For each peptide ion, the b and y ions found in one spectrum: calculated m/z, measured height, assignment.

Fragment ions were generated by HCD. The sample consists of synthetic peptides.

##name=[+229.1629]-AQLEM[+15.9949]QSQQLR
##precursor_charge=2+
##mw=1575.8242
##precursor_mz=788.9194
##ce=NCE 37
| Ion m/z | Relative | assignment |
| --- | --- | --- |
| 175.119 | 80.3 | y1 |
| 288.203 | 11.5 | y2 |
| 301.207 | 88.5 | b1 |
| 416.262 | 9.8 | y3 |
| 429.266 | 100.0 | b2 |
| 542.350 | 47.5 | b3 |
| 544.320 | 13.1 | y4 |
| 631.352 | 19.7 | y5 |
| 671.393 | 95.1 | b4 |
| 759.411 | 29.5 | y6 |
| 818.428 | 14.8 | b5 |
| 946.487 | 8.2 | b6 |
| 1033.519 | 8.2 | b7 |
| 1148.573 | 4.9 | y9 |
| 1161.577 | 4.9 | b8 |
| 1276.631 | 6.6 | y10 |

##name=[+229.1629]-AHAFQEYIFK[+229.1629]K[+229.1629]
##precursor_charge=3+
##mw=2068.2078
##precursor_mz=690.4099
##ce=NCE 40
| Ion m/z | Relative | assignment |
| --- | --- | --- |
| 219.637 | 12.0 | b2^2+ |
| 255.155 | 18.0 | b3^2+ |
| 301.207 | 96.0 | b1 |
| 328.690 | 8.0 | b4^2+ |
| 367.270 | 5.0 | y2^2+ |
| 376.276 | 94.0 | y1 |
| 392.719 | 32.0 | b5^2+ |
| 438.266 | 100.0 | b2 |
| 440.805 | 9.0 | y3^2+ |
| 457.240 | 29.0 | b6^2+ |
| 497.347 | 13.0 | y4^2+ |
| 509.303 | 84.0 | b3 |
| 578.878 | 17.0 | y5^2+ |
| 643.400 | 10.0 | y6^2+ |
| 656.372 | 41.0 | b4 |
| 707.429 | 10.0 | y7^2+ |
| 733.534 | 28.0 | y2 |
| 780.963 | 12.0 | y8^2+ |
| 784.430 | 25.0 | b5 |
| 816.482 | 16.0 | y9^2+ |
| 880.602 | 43.0 | y3 |
| 885.011 | 8.0 | y10^2+ |
| 913.473 | 41.0 | b6 |
| 993.686 | 22.0 | y4 |
| 1076.536 | 27.0 | b7 |
| 1156.749 | 20.0 | y5 |
| 1189.620 | 15.0 | b8 |
| 1285.792 | 11.0 | y6 |
| 1336.689 | 8.0 | b9 |
| 1413.851 | 6.0 | y7 |
| 1560.919 | 6.0 | y8 |

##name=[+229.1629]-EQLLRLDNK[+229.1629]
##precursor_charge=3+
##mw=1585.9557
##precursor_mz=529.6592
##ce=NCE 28
| Ion m/z | Relative | assignment |
| --- | --- | --- |
| 359.213 | 9.1 | b1 |
| 376.276 | 4.5 | y1 |
| 435.274 | 13.6 | b5^2+ |
| 487.271 | 4.5 | b2 |
| 490.319 | 40.9 | y2 |
| 549.329 | 100.0 | b7^2+ |
| 600.355 | 18.2 | b3 |
| 605.346 | 9.1 | y3 |
| 606.351 | 9.1 | b8^2+ |
| 614.882 | 13.6 | y8^2+ |
| 713.440 | 4.5 | b4 |
| 718.430 | 9.1 | y4 |

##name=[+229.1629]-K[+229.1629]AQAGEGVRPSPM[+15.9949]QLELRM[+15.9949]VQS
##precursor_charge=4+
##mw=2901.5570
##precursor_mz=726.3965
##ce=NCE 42
| Ion m/z | Relative | assignment |
| --- | --- | --- |
| 106.050 | 7.4 | y1 |
| 234.108 | 19.8 | y2 |
| 294.218 | 53.1 | b1^2+ |
| 329.736 | 37.0 | b2^2+ |
| 333.177 | 3.7 | y3 |
| 393.766 | 96.3 | b3^2+ |
| 429.284 | 35.8 | b4^2+ |
| 452.610 | 42.0 | b9^3+ |
| 457.795 | 28.4 | b5^2+ |
| 484.961 | 9.9 | b10^3+ |
| 513.972 | 21.0 | b11^3+ |
| 522.316 | 69.1 | b6^2+ |
| 546.323 | 4.9 | b12^3+ |
| 550.827 | 100.0 | b7^2+ |
| 595.334 | 19.8 | b13^3+ |
| 600.361 | 69.1 | b8^2+ |
| 638.021 | 32.1 | b14^3+ |
| 675.715 | 17.3 | b15^3+ |
| 678.412 | 22.2 | b9^2+ |
| 718.730 | 39.5 | b16^3+ |
| 749.397 | 6.2 | y6 |
| 756.424 | 12.3 | b17^3+ |
| 770.454 | 7.4 | b11^2+ |
| 786.524 | 4.9 | b3 |
| 890.493 | 7.4 | b20^3+ |
| 1043.625 | 9.9 | b6 |

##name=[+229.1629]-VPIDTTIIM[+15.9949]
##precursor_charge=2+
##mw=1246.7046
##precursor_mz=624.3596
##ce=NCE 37
| Ion m/z | Relative | assignment |
| --- | --- | --- |
| 166.053 | 70.0 | y1 |
| 279.137 | 37.0 | y2 |
| 329.239 | 39.0 | b1 |
| 426.291 | 2.0 | b2 |
| 539.375 | 14.0 | b3 |
| 654.402 | 36.0 | b4 |
| 755.450 | 100.0 | b5 |
| 856.498 | 65.0 | b6 |
| 969.582 | 19.0 | b7 |
| 1082.666 | 5.0 | b8 |

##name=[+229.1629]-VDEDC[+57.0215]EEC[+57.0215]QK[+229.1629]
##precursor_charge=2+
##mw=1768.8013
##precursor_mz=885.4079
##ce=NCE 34
| Ion m/z | Relative | assignment |
| --- | --- | --- |
| 329.239 | 59.0 | b1 |
| 376.276 | 67.0 | y1 |
| 444.266 | 94.0 | b2 |
| 504.334 | 23.0 | y2 |
| 573.308 | 30.0 | b3 |
| 664.365 | 50.0 | y3 |
| 688.335 | 100.0 | b4 |
| 793.408 | 31.0 | y4 |
| 848.366 | 20.0 | b5 |
| 922.450 | 15.0 | y5 |
| 977.408 | 30.0 | b6 |
| 1082.481 | 61.0 | y6 |
| 1106.451 | 27.0 | b7 |
| 1197.508 | 20.0 | y7 |
| 1266.482 | 20.0 | b8 |
| 1326.550 | 45.0 | y8 |
| 1394.540 | 21.0 | b9 |
| 1441.577 | 38.0 | y9 |

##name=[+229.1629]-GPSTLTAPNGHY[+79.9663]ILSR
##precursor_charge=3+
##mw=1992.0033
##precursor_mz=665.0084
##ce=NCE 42
| Ion m/z | Relative | assignment |
| --- | --- | --- |
| 175.119 | 36.0 | y1 |
| 262.151 | 18.0 | y2 |
| 287.192 | 16.0 | b1 |
| 375.235 | 14.0 | y3 |
| 434.707 | 19.0 | y6^2+ |
| 463.218 | 9.0 | y7^2+ |
| 471.276 | 22.0 | b3 |
| 488.319 | 20.0 | y4 |
| 520.240 | 7.0 | y8^2+ |
| 568.766 | 10.0 | y9^2+ |
| 572.324 | 100.0 | b4 |
| 631.838 | 3.0 | b11^2+ |
| 685.408 | 46.0 | b5 |
| 731.349 | 27.0 | y5 |
| 786.456 | 39.0 | b6 |
| 857.493 | 16.0 | b7 |
| 868.408 | 12.0 | y6 |
| 925.429 | 23.0 | y7 |
| 1039.472 | 13.0 | y8 |
| 1136.525 | 16.0 | y9 |

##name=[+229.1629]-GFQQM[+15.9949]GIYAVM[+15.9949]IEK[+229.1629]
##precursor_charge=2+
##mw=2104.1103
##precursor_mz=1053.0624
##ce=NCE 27
| Ion m/z | Relative | assignment |
| --- | --- | --- |
| 287.192 | 11.1 | b1 |
| 376.276 | 100.0 | y1 |
| 434.260 | 25.4 | b2 |
| 505.318 | 49.2 | y2 |
| 562.319 | 34.9 | b3 |
| 618.402 | 23.8 | y3 |
| 690.377 | 41.3 | b4 |
| 765.438 | 30.2 | y4 |
| 837.413 | 22.2 | b5 |
| 864.506 | 14.3 | y5 |
| 894.434 | 7.9 | b6 |
| 935.543 | 25.4 | y6 |
| 1007.518 | 52.4 | b7 |
| 1098.607 | 28.6 | y7 |
| 1170.582 | 17.5 | b8 |
| 1241.619 | 12.7 | b9 |
| 1268.712 | 14.3 | y9 |
| 1340.687 | 15.9 | b10 |
| 1487.722 | 6.3 | b11 |
| 1729.849 | 6.3 | b13 |

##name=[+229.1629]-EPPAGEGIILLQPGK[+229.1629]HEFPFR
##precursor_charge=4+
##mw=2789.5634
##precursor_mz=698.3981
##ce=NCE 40
| Ion m/z | Relative | assignment |
| --- | --- | --- |
| 175.119 | 13.0 | y1 |
| 359.213 | 30.0 | b1 |
| 416.709 | 1.0 | y6^2+ |
| 419.240 | 10.0 | y3 |
| 448.586 | 8.0 | y9^3+ |
| 456.266 | 22.0 | b2 |
| 491.272 | 2.0 | y10^3+ |
| 566.309 | 19.0 | y4 |
| 595.338 | 4.0 | y7^2+ |
| 623.848 | 5.0 | y8^2+ |
| 624.355 | 38.0 | b4 |
| 672.375 | 89.0 | y9^2+ |
| 681.377 | 28.0 | b5 |
| 695.351 | 5.0 | y5 |
| 736.404 | 12.0 | y10^2+ |
| 792.946 | 25.0 | y11^2+ |
| 810.419 | 15.0 | b6 |
| 832.410 | 7.0 | y6 |
| 849.488 | 23.0 | y12^2+ |
| 867.441 | 100.0 | b7 |
| 906.030 | 16.0 | y13^2+ |
| 980.525 | 33.0 | b8 |
| 991.083 | 2.0 | y15^2+ |
| 1093.609 | 8.0 | b9 |
| 1206.693 | 3.0 | b10 |
| 1246.689 | 3.0 | y8 |
| 1343.742 | 20.0 | y9 |
| 1471.801 | 2.0 | y10 |
| 1584.885 | 1.0 | y11 |

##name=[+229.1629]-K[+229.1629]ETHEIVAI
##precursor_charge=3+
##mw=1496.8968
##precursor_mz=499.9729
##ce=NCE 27
| Ion m/z | Relative | assignment |
| --- | --- | --- |
| 132.102 | 17.1 | y1 |
| 203.139 | 31.7 | y2 |
| 302.207 | 4.9 | y3 |
| 358.739 | 1.2 | b2^2+ |
| 477.792 | 15.9 | b4^2+ |
| 542.314 | 100.0 | b5^2+ |
| 598.856 | 100.0 | b6^2+ |
| 648.390 | 63.4 | b7^2+ |
| 683.908 | 31.7 | b8^2+ |

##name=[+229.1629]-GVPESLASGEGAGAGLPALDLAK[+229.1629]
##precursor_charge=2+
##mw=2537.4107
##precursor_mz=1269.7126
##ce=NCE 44
| Ion m/z | Relative | assignment |
| --- | --- | --- |
| 287.192 | 100.0 | b1 |
| 376.276 | 46.0 | y1 |
| 386.260 | 80.0 | b2 |
| 447.313 | 26.0 | y2 |
| 483.313 | 3.0 | b3 |
| 560.397 | 32.0 | y3 |
| 612.355 | 24.0 | b4 |
| 675.424 | 11.0 | y4 |
| 699.387 | 33.0 | b5 |
| 788.508 | 5.0 | y5 |
| 812.472 | 17.0 | b6 |
| 859.545 | 3.0 | y6 |
| 883.509 | 16.0 | b7 |
| 956.598 | 25.0 | y7 |
| 970.541 | 6.0 | b8 |
| 1027.562 | 3.0 | b9 |
| 1156.605 | 6.0 | b10 |
| 1213.626 | 3.0 | b11 |
| 1254.762 | 2.0 | y11 |
| 1284.663 | 3.0 | b12 |
| 1341.685 | 4.0 | b13 |
| 1469.743 | 3.0 | b15 |

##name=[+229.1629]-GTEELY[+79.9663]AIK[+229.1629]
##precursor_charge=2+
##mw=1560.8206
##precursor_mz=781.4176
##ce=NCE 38
| Ion m/z | Relative | assignment |
| --- | --- | --- |
| 287.192 | 20.0 | b1 |
| 376.276 | 100.0 | y1 |
| 388.239 | 20.0 | b2 |
| 489.360 | 22.0 | y2 |
| 517.282 | 30.0 | b3 |
| 560.397 | 22.0 | y3 |
| 646.325 | 35.0 | b4 |
| 759.409 | 25.0 | b5 |
| 803.427 | 9.0 | y4 |
| 916.511 | 7.0 | y5 |
| 1002.438 | 13.0 | b6 |
| 1073.475 | 13.0 | b7 |
| 1174.596 | 2.0 | y7 |
| 1186.559 | 8.0 | b8 |
| 1275.644 | 1.0 | y8 |

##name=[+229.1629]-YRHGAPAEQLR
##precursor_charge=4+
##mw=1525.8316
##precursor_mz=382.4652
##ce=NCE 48
| Ion m/z | Relative | assignment |
| --- | --- | --- |
| 175.119 | 95.0 | y1 |
| 229.469 | 15.0 | b3^3+ |
| 275.171 | 21.0 | b2^2+ |
| 288.203 | 37.0 | y2 |
| 343.700 | 37.0 | b3^2+ |
| 372.211 | 100.0 | b4^2+ |
| 393.234 | 22.0 | b1 |
| 407.730 | 37.0 | b5^2+ |
| 416.262 | 29.0 | y3 |
| 456.256 | 14.0 | b6^2+ |
| 545.304 | 11.0 | y4 |
| 549.335 | 19.0 | b2 |
| 616.341 | 4.0 | y5 |
| 743.415 | 4.0 | b4 |
| 814.452 | 4.0 | b5 |

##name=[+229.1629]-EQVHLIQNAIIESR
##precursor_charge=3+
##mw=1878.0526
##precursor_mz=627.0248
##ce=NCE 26
| Ion m/z | Relative | assignment |
| --- | --- | --- |
| 175.119 | 3.0 | y1 |
| 262.151 | 20.0 | y2 |
| 362.203 | 100.0 | b4^2+ |
| 391.194 | 6.0 | y3 |
| 418.745 | 87.0 | b5^2+ |
| 465.754 | 3.0 | y8^2+ |
| 475.287 | 36.0 | b6^2+ |
| 487.271 | 3.0 | b2 |
| 504.278 | 13.0 | y4 |
| 522.296 | 2.0 | y9^2+ |
| 539.316 | 30.0 | b7^2+ |
| 578.838 | 2.0 | y10^2+ |
| 586.340 | 19.0 | b3 |
| 596.338 | 20.0 | b8^2+ |
| 617.362 | 18.0 | y5 |
| 631.856 | 35.0 | b9^2+ |
| 647.367 | 5.0 | y11^2+ |
| 688.399 | 25.0 | y6 |
| 723.399 | 16.0 | b4 |
| 744.940 | 5.0 | b11^2+ |
| 802.442 | 27.0 | y7 |
| 809.462 | 8.0 | b12^2+ |
| 836.483 | 5.0 | b5 |
| 930.500 | 37.0 | y8 |
| 949.567 | 4.0 | b6 |
| 1043.584 | 23.0 | y9 |
| 1156.668 | 7.0 | y10 |